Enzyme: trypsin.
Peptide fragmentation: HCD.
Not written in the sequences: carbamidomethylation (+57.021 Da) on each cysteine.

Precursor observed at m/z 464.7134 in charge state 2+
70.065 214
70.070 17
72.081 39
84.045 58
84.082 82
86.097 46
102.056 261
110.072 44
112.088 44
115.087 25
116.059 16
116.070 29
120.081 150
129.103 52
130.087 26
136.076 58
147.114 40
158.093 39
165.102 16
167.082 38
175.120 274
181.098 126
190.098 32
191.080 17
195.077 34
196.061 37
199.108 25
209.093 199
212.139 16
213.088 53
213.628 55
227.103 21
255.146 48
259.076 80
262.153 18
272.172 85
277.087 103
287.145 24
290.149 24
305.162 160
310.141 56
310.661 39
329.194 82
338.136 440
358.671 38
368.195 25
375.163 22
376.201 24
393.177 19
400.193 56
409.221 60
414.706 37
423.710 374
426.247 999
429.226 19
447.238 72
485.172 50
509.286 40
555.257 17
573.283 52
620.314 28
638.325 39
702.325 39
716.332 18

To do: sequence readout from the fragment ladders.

The precursor ion at m/z 464.7134 carries charge 2+, so its neutral mass is 927.412 Da.

With water plus a proton (19.018) as the starting point, the y ladder from the C-terminus reads:
y1 175.120: +156.102 = R
y2 272.172: +97.052 = P
y3 329.194: +57.022 = G
y4 426.247: +97.053 = P
y5 573.283: +147.036 = M(+15.99)
y6 702.325: +129.042 = E
Mass difference, last y ion to MH+: 226.09 = maybe E + P; order not shown

Putting the steps together: <gap 226.09>EM[Oxidation]PGPR. This is not a full sequence.

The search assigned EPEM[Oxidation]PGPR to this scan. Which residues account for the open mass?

226.09: EP, 226.095 by calculation
The whole peptide comes to 927.412 Da, against 927.412 measured.

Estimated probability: 99%
Fragment matches: y1 175.120; y2 272.172; y3 329.194; y4 426.247; y4^2+ 213.628; y5 573.283; y5^2+ 287.145; y6 702.325; y7^2+ 400.193; b2 227.103; y1-17 158.093; y2-17 255.146; y4-17 409.221; y5-64 509.286; y6-64 638.325; y7-64^2+ 368.195; b2-18 209.093; b3-18 338.136; b4-18 485.172; a1 102.056; a2 199.108; internal EM[Oxidation]-18 259.076; internal EM[Oxidation] 277.087; immonium P 70.065; immonium E-18 84.045; immonium R-17 112.088